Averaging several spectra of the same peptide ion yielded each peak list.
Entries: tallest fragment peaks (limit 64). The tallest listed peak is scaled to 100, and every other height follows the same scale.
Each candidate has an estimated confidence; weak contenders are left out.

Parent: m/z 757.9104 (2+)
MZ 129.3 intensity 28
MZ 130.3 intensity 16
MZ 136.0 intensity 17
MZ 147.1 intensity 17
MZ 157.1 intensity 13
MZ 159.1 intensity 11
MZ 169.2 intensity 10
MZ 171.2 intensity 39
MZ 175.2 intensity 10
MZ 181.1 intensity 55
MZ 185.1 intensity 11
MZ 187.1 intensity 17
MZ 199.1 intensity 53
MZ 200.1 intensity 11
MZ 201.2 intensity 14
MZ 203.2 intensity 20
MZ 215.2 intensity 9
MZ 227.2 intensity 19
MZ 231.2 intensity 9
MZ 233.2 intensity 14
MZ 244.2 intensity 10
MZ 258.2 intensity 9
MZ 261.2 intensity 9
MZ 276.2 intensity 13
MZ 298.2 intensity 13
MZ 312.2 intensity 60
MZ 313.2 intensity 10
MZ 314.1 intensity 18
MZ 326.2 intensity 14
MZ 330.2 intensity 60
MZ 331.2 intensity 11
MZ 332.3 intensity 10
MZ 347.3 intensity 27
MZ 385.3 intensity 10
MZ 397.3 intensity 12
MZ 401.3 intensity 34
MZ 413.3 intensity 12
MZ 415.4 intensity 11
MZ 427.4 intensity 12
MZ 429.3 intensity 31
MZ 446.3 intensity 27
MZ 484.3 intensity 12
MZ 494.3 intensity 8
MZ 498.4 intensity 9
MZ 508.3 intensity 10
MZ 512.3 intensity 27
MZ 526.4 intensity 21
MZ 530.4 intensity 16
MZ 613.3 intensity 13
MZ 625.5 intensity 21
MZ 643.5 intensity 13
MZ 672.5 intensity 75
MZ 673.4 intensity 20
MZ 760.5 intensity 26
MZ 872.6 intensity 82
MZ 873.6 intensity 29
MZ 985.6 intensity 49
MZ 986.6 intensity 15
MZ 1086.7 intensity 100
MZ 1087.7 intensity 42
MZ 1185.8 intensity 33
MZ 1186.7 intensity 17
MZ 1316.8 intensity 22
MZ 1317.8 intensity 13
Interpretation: PTMVTILSPEVAEK
Probability correct: 99%
PTMs: none
Calculated monoisotopic mass: 1513.8062 Da
Intensity explained: 67%
Cleavages seen: 10 of 13
Order not fixed by the main ion series: P1-T2, L7-S8, P9-E10
Labelled peaks: 147.1: y1, 171.2: a2, 181.1: b2-H2O, 199.1: b2, 258.2: y2-H2O, 276.2: y2, 312.2: b3-H2O, 330.2: b3, 347.3: y3, 401.3: a4, 429.3: b4, 446.3: y4, 512.3: b5-H2O, 530.4: b5, 625.5: b6-H2O, 643.5: b6, 672.5: y6, 673.4: y6 iso1, 872.6: y8, 873.6: y8 iso1, 985.6: y9, 986.6: y9 iso1, 1086.7: y10, 1087.7: y10 iso1, 1185.8: y11, 1186.7: y11 iso1, 1316.8: y12, 1317.8: y12 iso1

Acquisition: The sample was taken from Zea mays. Note that fragmentation was by HCD. Fragment m/z values are accurate only to about 0.5.